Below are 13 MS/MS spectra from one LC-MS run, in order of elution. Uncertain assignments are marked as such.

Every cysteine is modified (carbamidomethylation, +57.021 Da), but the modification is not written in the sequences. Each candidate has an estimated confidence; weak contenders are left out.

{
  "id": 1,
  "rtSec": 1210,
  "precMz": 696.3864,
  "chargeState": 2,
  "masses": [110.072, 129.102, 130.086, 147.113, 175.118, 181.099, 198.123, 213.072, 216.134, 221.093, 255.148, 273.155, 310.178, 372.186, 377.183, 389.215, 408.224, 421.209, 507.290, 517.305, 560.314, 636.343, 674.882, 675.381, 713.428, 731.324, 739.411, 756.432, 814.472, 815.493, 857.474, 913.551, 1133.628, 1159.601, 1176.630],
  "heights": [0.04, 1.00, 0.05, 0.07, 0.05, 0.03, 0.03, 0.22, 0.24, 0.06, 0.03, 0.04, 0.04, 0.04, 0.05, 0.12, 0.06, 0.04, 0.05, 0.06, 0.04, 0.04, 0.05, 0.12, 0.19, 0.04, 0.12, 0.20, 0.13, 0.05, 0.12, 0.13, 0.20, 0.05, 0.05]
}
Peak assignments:
| m/z | ion |
|---|---|
| 129.102 | y1-H2O |
| 130.086 | y1-NH3 |
| 147.113 | y1 |
| 198.123 | b2-H2O |
| 216.134 | b2 |
| 255.148 | b3-H2O |
| 273.155 | b3 |
| 372.186 | y3-NH3 |
| 389.215 | y3 |
| 408.224 | b8-NH3^2+ |
| 421.209 | internal GYVT |
| 560.314 | y4 |
| 636.343 | b6 |
| 739.411 | y6-NH3 |
| 756.432 | y6 |
| 857.474 | y7 |
| 1159.601 | y10-NH3 |
| 1176.630 | y10 |
Sequences that fit:
#1 SKGYVTPVK[Carbamyl]NQK (80%)

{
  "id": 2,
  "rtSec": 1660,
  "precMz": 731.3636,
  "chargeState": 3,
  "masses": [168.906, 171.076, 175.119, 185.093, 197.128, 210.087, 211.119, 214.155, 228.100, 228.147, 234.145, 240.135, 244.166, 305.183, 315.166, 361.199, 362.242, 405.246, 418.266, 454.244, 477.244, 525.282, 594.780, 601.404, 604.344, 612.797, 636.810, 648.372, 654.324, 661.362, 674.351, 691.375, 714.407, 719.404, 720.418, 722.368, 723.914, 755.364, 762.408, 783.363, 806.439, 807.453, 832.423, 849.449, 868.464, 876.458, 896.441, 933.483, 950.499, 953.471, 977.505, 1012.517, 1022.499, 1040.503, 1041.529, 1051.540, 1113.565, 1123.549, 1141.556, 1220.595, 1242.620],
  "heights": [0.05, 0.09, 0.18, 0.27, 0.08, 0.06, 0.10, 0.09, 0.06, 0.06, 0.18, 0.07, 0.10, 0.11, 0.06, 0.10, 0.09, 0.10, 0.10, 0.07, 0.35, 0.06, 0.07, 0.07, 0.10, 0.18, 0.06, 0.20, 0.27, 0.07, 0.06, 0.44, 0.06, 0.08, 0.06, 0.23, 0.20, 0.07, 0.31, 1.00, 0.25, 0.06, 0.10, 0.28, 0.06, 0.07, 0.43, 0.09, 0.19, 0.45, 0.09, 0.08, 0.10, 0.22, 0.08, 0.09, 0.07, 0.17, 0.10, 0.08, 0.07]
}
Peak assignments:
| m/z | ion |
|---|---|
| 211.119 | b2-NH3 |
| 228.147 | b2 |
| 234.145 | y2 |
| 405.246 | y3 |
| 454.244 | b4 |
| 477.244 | b9^2+ |
| 525.282 | b5 |
| 604.344 | y5 |
| 612.797 | b12-H2O^2+ |
| 654.324 | b6 |
| 674.351 | y6-NH3 |
| 691.375 | y6 |
| 762.408 | y7 |
| 783.363 | b7 |
| 832.423 | y8-NH3 |
| 849.449 | y8 |
| 896.441 | b8 |
| 950.499 | y9 |
| 953.471 | b9 |
| 1022.499 | b10-H2O |
| 1040.503 | b10 |
| 1051.540 | y10 |
| 1113.565 | a11 |
| 1123.549 | b11-H2O |
| 1141.556 | b11 |
| 1242.620 | b12 |
Sequences that fit:
#1 ARPEAEEIGSTTTSASAQK[Carbamyl]SK (90%)
PTMs: carbamylation on K19
Formula: C88H150N28O37
Precursor mass error: -1.2 ppm
Bonds covered: 16 of 20

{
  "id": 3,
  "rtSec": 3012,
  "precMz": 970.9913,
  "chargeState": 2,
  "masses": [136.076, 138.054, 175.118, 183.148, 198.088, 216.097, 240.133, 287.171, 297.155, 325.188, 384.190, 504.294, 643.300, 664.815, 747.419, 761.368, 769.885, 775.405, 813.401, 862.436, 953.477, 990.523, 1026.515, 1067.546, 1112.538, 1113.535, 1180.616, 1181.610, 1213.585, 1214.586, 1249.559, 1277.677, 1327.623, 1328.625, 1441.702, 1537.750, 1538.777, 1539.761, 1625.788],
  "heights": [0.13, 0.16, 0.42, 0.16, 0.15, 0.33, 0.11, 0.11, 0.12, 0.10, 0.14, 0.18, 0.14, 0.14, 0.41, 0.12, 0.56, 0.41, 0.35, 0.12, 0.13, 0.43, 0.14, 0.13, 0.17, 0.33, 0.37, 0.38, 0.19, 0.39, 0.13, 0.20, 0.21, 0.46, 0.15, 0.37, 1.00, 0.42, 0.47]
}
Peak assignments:
| m/z | ion |
|---|---|
| 136.076 | immonium Y |
| 175.118 | y1 |
| 198.088 | b3-H2O |
| 216.097 | b3 |
| 297.155 | b4-H2O |
| 384.190 | b5-H2O |
| 504.294 | y4 |
| 664.815 | y11^2+ |
| 747.419 | y6 |
| 761.368 | y13-NH3^2+ |
| 769.885 | y13^2+ |
| 813.401 | y14^2+ |
| 862.436 | y7 |
| 1112.538 | y9 |
| 1113.535 | y9 isotope |
| 1213.585 | y10 |
| 1214.586 | y10 isotope |
| 1328.625 | y11 |
| 1441.702 | y12 |
| 1538.777 | y13 |
| 1625.788 | y14 |
Sequences that fit:
#1 AGSVSPLN[Deamidated]TSYDKDVVMR picked at isotope +1 (55%)
#2 AGSVSPLNTSYDKDVVMR picked at isotope +2 (35%)

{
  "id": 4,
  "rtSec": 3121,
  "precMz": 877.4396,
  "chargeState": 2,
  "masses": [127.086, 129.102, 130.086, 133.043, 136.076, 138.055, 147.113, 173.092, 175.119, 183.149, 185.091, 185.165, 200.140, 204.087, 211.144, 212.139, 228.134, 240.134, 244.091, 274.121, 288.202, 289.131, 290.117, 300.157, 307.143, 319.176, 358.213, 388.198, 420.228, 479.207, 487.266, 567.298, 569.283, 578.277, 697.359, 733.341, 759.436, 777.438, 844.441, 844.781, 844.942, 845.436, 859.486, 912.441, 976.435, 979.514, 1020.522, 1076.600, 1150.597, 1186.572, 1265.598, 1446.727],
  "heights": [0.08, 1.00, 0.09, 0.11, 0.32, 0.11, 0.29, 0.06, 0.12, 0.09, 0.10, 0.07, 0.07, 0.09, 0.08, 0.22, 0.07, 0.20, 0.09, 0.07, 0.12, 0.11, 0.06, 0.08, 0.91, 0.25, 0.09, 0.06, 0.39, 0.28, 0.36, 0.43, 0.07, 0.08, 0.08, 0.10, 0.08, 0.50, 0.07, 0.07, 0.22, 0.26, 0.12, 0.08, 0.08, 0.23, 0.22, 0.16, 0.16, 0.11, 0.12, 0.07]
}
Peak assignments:
| m/z | ion |
|---|---|
| 129.102 | y1-H2O |
| 130.086 | y1-NH3 |
| 133.043 | immonium C(cam) |
| 147.113 | y1 |
| 212.139 | b2-CH4SO |
| 289.131 | y2-H2O |
| 290.117 | y2-NH3 |
| 307.143 | y2 |
| 358.213 | internal PIF |
| 420.228 | y3 |
| 567.298 | y4 |
| 733.341 | b6 |
| 777.438 | y6 |
| 844.942 | p-CH4SO^2+ |
| 845.436 | p-CH4SO^2+ isotope |
| 912.441 | b8-CH4SO |
| 976.435 | b8 |
| 1020.522 | y8 |
| 1186.572 | b10 |
| 1446.727 | b12 |
Sequences that fit:
#1 KM[Oxidation]TDQINEPIFLCK picked at isotope +1 (90%)
PTMs: oxidation on M2
Formula: C76H125N19O24S2
Bonds covered: 6 of 13

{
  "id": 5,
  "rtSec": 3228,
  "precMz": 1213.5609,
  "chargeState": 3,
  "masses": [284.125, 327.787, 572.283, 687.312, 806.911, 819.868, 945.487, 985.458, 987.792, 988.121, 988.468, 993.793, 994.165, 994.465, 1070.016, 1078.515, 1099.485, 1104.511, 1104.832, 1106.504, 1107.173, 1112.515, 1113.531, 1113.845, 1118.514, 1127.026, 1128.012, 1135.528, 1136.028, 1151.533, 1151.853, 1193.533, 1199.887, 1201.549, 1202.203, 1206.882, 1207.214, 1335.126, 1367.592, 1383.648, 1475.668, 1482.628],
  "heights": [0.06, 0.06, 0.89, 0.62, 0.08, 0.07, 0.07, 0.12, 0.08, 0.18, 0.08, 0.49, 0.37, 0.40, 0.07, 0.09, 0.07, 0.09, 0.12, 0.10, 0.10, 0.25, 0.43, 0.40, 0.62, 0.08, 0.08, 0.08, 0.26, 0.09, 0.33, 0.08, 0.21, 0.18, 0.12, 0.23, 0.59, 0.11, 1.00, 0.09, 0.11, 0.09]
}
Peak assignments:
| m/z | ion |
|---|---|
| 284.125 | b3 |
| 572.283 | y4 |
| 687.312 | y5 |
| 819.868 | y13^2+ |
| 1118.514 | y27^3+ |
| 1127.026 | b19-NH3^2+ |
| 1135.528 | b19^2+ |
| 1136.028 | b19^2+ isotope |
| 1206.882 | p-H2O^3+ |
| 1207.214 | p-NH3^3+ |
| 1367.592 | y11 |
| 1475.668 | b25^2+ |
| 1482.628 | y12 |
Sequences that fit:
#1 APDPYDSYPPPRPRPYERDPYAAYDDYYAR picked at isotope +2 (60%)

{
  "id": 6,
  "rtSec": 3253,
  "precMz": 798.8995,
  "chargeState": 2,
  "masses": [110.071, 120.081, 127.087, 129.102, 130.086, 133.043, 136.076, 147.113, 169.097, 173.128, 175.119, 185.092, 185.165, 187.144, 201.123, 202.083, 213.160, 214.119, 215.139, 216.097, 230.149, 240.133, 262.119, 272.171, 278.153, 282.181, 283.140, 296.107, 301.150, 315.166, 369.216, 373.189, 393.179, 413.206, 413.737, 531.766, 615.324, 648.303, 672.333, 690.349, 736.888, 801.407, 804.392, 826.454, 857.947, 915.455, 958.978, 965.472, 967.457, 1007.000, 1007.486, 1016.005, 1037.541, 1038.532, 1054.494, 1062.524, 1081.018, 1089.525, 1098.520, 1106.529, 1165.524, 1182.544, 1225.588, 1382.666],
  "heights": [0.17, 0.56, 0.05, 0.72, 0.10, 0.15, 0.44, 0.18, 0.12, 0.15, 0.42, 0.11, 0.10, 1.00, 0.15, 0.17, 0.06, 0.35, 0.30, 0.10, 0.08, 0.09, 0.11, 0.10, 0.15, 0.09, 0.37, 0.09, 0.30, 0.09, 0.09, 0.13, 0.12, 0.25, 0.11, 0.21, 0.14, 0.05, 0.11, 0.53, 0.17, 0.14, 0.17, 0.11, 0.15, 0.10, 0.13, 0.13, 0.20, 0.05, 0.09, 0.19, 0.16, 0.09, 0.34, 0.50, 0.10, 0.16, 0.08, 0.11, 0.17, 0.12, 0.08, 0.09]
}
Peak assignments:
| m/z | ion |
|---|---|
| 129.102 | y1-H2O |
| 130.086 | y1-NH3 |
| 136.076 | immonium Y |
| 147.113 | y1 |
| 214.119 | b2 |
| 278.153 | y2 |
| 283.140 | b3-H2O |
| 301.150 | b3 |
| 315.166 | internal NSL |
| 393.179 | y3 |
| 413.206 | internal PSLD |
| 672.333 | y6-H2O |
| 690.349 | y6 |
| 804.392 | y7 |
| 967.457 | y8 |
| 1054.494 | y9 |
| 1165.524 | y10-NH3 |
| 1182.544 | y10 |
| 1382.666 | y12 |
Sequences that fit:
#1 VNSLQSYNPSLDMK picked at isotope +1 (90%)
PTMs: none
Formula: C68H110N18O24S
Bonds covered: 10 of 13

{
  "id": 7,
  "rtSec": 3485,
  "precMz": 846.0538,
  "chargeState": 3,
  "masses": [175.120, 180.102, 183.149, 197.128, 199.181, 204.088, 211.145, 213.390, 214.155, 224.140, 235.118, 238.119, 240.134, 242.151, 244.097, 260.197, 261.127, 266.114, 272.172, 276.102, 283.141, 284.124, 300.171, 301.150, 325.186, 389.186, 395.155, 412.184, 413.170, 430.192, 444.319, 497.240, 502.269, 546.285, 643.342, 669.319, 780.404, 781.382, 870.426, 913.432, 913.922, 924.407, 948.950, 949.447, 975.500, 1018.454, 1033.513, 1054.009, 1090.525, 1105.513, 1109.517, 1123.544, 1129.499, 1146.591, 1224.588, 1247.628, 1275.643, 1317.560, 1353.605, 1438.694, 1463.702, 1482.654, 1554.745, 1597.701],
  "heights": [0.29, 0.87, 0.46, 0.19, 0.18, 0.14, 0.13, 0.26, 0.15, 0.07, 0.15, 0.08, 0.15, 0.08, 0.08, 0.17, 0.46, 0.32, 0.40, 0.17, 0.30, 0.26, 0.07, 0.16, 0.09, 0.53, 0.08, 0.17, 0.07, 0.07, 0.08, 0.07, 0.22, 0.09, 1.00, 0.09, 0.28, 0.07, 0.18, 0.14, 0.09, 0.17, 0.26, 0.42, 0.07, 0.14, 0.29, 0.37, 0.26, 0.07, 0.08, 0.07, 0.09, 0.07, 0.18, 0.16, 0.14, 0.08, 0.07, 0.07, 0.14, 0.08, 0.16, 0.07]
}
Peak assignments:
| m/z | ion |
|---|---|
| 197.128 | b2-CH4SO |
| 261.127 | b2 |
| 266.114 | internal PGE-H2O |
| 284.124 | internal PGE |
| 325.186 | b3-CH4SO |
| 389.186 | b3 |
| 497.240 | internal PGENV |
| 502.269 | b4 |
| 546.285 | y5 |
| 643.342 | y6 |
| 780.404 | y7 |
| 924.407 | y16^2+ |
| 1105.513 | y10-H2O |
| 1123.544 | y10 |
| 1129.499 | y19-NH3^2+ |
| 1224.588 | y11 |
| 1482.654 | y13 |
| 1597.701 | y14 |
Sequences that fit:
#1 IM[Oxidation]QLWSYDEETDEVHPGENVK picked at isotope +1 (99%)
PTMs: oxidation on M2
Formula: C110H163N27O40S
Bonds covered: 11 of 20

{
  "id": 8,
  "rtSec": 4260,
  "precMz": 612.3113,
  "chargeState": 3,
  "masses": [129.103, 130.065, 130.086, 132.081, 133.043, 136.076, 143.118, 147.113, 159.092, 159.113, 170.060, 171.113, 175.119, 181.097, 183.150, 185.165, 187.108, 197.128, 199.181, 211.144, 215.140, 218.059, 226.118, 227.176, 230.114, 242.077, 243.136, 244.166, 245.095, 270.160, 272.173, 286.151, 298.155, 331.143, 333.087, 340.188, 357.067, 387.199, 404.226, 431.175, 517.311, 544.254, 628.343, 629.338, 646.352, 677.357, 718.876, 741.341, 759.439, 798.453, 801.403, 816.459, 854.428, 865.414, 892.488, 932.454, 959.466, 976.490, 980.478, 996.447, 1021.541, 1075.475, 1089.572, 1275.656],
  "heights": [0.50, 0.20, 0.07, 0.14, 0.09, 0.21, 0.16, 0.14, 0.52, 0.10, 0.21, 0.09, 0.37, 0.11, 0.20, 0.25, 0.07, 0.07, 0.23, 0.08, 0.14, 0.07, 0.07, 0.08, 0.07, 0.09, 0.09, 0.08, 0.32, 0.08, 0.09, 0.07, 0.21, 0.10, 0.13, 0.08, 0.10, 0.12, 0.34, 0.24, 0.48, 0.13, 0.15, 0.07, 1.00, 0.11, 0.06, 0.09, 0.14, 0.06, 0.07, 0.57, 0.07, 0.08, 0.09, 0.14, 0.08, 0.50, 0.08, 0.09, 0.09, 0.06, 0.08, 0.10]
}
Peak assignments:
| m/z | ion |
|---|---|
| 133.043 | immonium C(cam) |
| 143.118 | internal GI-CO |
| 159.092 | immonium W |
| 171.113 | internal GI |
| 175.119 | y1 |
| 197.128 | internal LT-H2O |
| 215.140 | internal LT |
| 218.059 | internal CG |
| 230.114 | internal TQ |
| 243.136 | internal IE |
| 245.095 | internal PM[Oxidation] |
| 286.151 | y2-NH3 |
| 298.155 | b2-NH3 |
| 331.143 | internal LCG |
| 387.199 | y3-NH3 |
| 404.226 | y3 |
| 431.175 | internal PM[Oxidation]W |
| 517.311 | y4 |
| 628.343 | y5-H2O |
| 646.352 | y5 |
| 759.439 | y6 |
| 798.453 | y7-H2O |
| 816.459 | y7 |
| 959.466 | y8-NH3 |
| 976.490 | y8 |
| 1089.572 | y9 |
| 1275.656 | y10 |
Sequences that fit:
#1 WKPM[Oxidation]WLCGIELTQR picked at isotope +1 (98%)
PTMs: oxidation on M4
Formula: C83H128N22O21S2
Bonds covered: 9 of 13

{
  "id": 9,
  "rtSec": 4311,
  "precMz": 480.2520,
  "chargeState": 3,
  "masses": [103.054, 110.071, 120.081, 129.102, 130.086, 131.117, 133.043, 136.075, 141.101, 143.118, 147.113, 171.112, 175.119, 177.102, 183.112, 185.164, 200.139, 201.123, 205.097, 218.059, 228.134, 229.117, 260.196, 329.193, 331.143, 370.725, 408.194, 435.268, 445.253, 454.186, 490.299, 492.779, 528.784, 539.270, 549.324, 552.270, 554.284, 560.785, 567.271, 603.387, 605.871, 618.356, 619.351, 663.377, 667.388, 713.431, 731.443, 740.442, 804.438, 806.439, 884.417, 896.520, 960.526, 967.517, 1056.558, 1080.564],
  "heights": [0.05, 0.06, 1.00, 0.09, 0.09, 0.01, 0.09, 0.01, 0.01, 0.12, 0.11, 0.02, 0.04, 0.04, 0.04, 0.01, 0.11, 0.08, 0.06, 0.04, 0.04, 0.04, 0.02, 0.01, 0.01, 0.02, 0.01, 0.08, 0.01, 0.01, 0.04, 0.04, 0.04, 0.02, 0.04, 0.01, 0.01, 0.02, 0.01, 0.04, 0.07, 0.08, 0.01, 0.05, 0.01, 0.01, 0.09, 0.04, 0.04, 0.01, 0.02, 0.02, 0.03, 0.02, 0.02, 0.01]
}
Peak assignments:
| m/z | ion |
|---|---|
| 110.071 | immonium H |
| 120.081 | immonium F |
| 129.102 | y1-H2O |
| 130.086 | y1-NH3 |
| 133.043 | immonium C(cam) |
| 143.118 | internal GL-CO |
| 147.113 | y1 |
| 171.112 | internal GL |
| 177.102 | a2 |
| 205.097 | b2 |
| 218.059 | internal CG |
| 260.196 | y2 |
| 331.143 | internal GLC |
| 408.194 | internal LM[Oxidation]F |
| 454.186 | internal CGVH |
| 490.299 | y4-CH4SO |
| 528.784 | y9-CH4SO^2+ |
| 552.270 | y9-NH3^2+ |
| 560.785 | y9^2+ |
| 603.387 | y5-CH4SO |
| 667.388 | y5 |
| 740.442 | y6-CH4SO |
| 804.438 | y6 |
| 960.526 | y8 |
| 1056.558 | y9-CH4SO |
Sequences that fit:
#1 FGLCGVHLM[Oxidation]FLK picked at isotope +1 (99%)
PTMs: oxidation on M9
Formula: C67H104N16O15S2
Bonds covered: 7 of 11

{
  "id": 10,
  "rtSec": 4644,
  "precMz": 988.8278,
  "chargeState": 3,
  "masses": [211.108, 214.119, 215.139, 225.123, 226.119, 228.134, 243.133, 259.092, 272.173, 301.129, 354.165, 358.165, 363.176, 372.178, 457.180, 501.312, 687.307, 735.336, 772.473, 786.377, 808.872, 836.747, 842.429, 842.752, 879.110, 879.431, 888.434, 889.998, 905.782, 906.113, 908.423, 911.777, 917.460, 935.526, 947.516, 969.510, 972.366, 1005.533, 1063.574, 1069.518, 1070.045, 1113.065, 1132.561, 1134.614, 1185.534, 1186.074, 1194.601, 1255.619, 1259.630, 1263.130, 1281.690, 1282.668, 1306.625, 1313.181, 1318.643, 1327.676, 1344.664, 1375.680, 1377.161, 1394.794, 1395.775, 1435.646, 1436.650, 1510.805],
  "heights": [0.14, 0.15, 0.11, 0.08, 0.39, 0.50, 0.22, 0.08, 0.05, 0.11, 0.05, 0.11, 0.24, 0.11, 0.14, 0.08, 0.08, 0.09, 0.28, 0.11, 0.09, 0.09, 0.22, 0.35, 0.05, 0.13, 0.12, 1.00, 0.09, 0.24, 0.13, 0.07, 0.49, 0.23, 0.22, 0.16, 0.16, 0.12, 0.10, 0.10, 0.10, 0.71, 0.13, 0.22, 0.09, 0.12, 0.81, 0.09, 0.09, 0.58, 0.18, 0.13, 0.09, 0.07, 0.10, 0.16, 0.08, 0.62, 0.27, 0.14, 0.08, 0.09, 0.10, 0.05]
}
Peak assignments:
| m/z | ion |
|---|---|
| 214.119 | b2 |
| 215.139 | internal TI |
| 226.119 | internal PQ |
| 228.134 | internal VQ |
| 301.129 | internal HY |
| 363.176 | internal PQH |
| 501.312 | y4 |
| 772.473 | y7 |
| 889.998 | y15^2+ |
| 917.460 | y23^3+ |
| 935.526 | y8 |
| 947.516 | y16^2+ |
| 1063.574 | y9 |
| 1113.065 | y19^2+ |
| 1134.614 | y10 |
| 1186.074 | y20-NH3^2+ |
| 1194.601 | y20^2+ |
| 1263.130 | y21^2+ |
| 1281.690 | y11 |
| 1318.643 | y22-NH3^2+ |
| 1375.680 | y23^2+ |
| 1394.794 | y12 |
| 1436.650 | b12-H2O |
Sequences that fit:
#1 NVPQHYSEDDLRDIFAQYGTIVQVR picked at isotope +1 (99%)
PTMs: none
Formula: C131H199N37O42
Bonds covered: 13 of 24

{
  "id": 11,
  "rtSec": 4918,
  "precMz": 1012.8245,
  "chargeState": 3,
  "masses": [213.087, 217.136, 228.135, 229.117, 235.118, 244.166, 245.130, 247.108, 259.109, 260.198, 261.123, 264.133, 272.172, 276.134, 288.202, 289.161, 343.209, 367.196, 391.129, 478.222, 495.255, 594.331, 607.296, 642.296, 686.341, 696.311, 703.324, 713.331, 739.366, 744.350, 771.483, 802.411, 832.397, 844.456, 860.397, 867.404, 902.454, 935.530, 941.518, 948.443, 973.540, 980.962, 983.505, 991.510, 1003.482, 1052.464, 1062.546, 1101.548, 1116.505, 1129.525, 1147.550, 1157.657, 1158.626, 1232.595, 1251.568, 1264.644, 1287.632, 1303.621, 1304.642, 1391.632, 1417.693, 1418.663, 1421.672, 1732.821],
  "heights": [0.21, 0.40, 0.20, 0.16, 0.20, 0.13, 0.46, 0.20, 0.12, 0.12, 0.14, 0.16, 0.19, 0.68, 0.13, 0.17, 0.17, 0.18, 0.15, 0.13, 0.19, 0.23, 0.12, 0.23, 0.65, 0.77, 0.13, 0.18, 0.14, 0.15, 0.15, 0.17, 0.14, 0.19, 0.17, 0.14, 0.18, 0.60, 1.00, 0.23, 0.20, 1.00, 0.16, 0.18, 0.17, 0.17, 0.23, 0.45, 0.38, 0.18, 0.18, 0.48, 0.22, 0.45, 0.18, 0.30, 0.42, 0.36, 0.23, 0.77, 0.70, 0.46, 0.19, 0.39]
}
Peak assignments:
| m/z | ion |
|---|---|
| 228.135 | internal VQ |
| 229.117 | internal VE |
| 235.118 | internal PH |
| 259.109 | b2-NH3 |
| 276.134 | b2 |
| 367.196 | y3 |
| 478.222 | y4-NH3 |
| 495.255 | y4 |
| 594.331 | y5 |
| 642.296 | b6 |
| 696.311 | b13^2+ |
| 713.331 | b7 |
| 744.350 | b14-NH3^2+ |
| 844.456 | y7 |
| 860.397 | b8 |
| 941.518 | y8 |
| 1101.548 | y9 |
| 1129.525 | b11-H2O |
| 1147.550 | b11 |
| 1232.595 | y10 |
| 1303.621 | y11 |
| 1391.632 | b13 |
| 1418.663 | y12 |
| 1732.821 | b16 |
Sequences that fit:
#1 FQATGHAFSTVEDLLN[Deamidated]AMCPHLVQYGK picked at isotope +1 (65%)
#2 FQATGHAFSTVEDLLNAMCPHLVQYGK picked at isotope +2 (25%)

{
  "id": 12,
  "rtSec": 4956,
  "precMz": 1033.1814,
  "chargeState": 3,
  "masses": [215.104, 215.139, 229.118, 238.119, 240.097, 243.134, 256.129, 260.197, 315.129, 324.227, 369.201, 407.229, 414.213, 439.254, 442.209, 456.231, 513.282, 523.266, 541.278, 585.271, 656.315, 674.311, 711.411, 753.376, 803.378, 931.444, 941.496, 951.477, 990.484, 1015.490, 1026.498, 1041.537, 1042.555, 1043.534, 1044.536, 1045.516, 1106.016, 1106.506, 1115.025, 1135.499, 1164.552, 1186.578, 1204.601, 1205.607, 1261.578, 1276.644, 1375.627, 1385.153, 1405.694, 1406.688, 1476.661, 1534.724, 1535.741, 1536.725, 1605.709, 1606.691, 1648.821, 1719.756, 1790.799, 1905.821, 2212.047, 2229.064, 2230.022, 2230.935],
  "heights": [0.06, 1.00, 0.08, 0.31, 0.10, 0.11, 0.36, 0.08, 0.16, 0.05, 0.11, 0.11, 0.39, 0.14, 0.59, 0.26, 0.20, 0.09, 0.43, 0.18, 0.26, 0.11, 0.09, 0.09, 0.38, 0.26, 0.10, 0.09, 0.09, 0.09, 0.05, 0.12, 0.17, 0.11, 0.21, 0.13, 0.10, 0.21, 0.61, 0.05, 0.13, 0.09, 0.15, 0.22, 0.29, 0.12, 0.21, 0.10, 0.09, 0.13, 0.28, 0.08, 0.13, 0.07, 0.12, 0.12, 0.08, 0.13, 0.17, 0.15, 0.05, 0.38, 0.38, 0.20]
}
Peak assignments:
| m/z | ion |
|---|---|
| 215.139 | b2 |
| 229.118 | internal LD |
| 238.119 | internal PSA-H2O |
| 256.129 | internal PSA |
| 315.129 | internal ANE |
| 324.227 | internal LIP |
| 369.201 | y3 |
| 439.254 | internal PLLD |
| 442.209 | internal PSAW |
| 456.231 | y4 |
| 541.278 | internal PSAWV |
| 585.271 | y5 |
| 656.315 | y6 |
| 803.378 | y7 |
| 931.444 | y8 |
| 1026.498 | y9-H2O |
| 1044.536 | y9 |
| 1106.016 | y20-H2O^2+ |
| 1106.506 | y20-NH3^2+ |
| 1115.025 | y20^2+ |
| 1164.552 | y21^2+ |
| 1261.578 | y11 |
| 1375.627 | y12 |
| 1385.153 | y25^2+ |
| 1476.661 | y13 |
| 1605.709 | y14 |
| 1719.756 | y15 |
| 1790.799 | y16 |
| 1905.821 | y17 |
| 2212.047 | y20-NH3 |
| 2229.064 | y20 |
Sequences that fit:
#1 TLIPSAWVPLLDANETNGCLQFAESGHR picked at isotope +1 (99%)
PTMs: only the fixed ones
Formula: C136H210N38O43S
Bonds covered: 18 of 27

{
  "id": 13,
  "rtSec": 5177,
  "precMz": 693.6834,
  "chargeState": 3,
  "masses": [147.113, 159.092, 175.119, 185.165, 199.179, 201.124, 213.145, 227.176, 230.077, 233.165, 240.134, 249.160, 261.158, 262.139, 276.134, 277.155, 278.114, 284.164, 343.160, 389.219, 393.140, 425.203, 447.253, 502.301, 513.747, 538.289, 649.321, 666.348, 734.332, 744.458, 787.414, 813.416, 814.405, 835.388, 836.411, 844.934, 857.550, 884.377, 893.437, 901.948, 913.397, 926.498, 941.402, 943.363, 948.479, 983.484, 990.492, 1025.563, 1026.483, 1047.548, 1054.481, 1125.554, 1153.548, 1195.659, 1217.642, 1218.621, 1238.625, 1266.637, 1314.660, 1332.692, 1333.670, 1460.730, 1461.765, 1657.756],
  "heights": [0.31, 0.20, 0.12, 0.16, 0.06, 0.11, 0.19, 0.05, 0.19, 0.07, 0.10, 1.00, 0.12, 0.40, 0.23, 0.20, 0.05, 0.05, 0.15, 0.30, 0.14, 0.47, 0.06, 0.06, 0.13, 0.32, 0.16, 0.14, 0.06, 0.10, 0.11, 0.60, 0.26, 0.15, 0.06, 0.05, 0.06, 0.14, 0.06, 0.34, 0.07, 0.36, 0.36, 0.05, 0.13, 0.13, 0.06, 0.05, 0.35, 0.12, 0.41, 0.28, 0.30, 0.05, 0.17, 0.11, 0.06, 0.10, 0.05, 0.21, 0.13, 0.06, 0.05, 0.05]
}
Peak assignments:
| m/z | ion |
|---|---|
| 147.113 | y1 |
| 230.077 | internal ND |
| 233.165 | internal IF-CO |
| 249.160 | a2 |
| 261.158 | internal IF |
| 262.139 | y2 |
| 276.134 | internal FQ |
| 277.155 | b2 |
| 278.114 | internal YN |
| 343.160 | internal NDL |
| 389.219 | internal IFQ |
| 393.140 | internal YND |
| 425.203 | y3 |
| 502.301 | internal IFQL |
| 538.289 | y4 |
| 649.321 | y5-NH3 |
| 666.348 | y5 |
| 787.414 | y13^2+ |
| 813.416 | y6 |
| 836.411 | y14-NH3^2+ |
| 844.934 | y14^2+ |
| 884.377 | b7 |
| 893.437 | y15-NH3^2+ |
| 901.948 | y15^2+ |
| 913.397 | a8 |
| 926.498 | y7 |
| 941.402 | b8 |
| 983.484 | y16^2+ |
| 1025.563 | y8 |
| 1026.483 | a9 |
| 1054.481 | b9 |
| 1125.554 | a10 |
| 1153.548 | b10 |
| 1195.659 | y10 |
| 1266.637 | b11 |
| 1314.660 | y11-H2O |
| 1332.692 | y11 |
| 1460.730 | y12 |
Sequences that fit:
#1 LYNDLQDGLVIFQLYDK with a sodium ion in place of a proton (+21.982 Da); the site is not settled (90%)

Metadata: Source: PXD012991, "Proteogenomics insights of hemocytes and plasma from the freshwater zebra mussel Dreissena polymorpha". In terms of species, the sample is from Dreissena polymorpha. Enzyme used for proteolysis: trypsin. Instrument of acquisition: Q Exactive.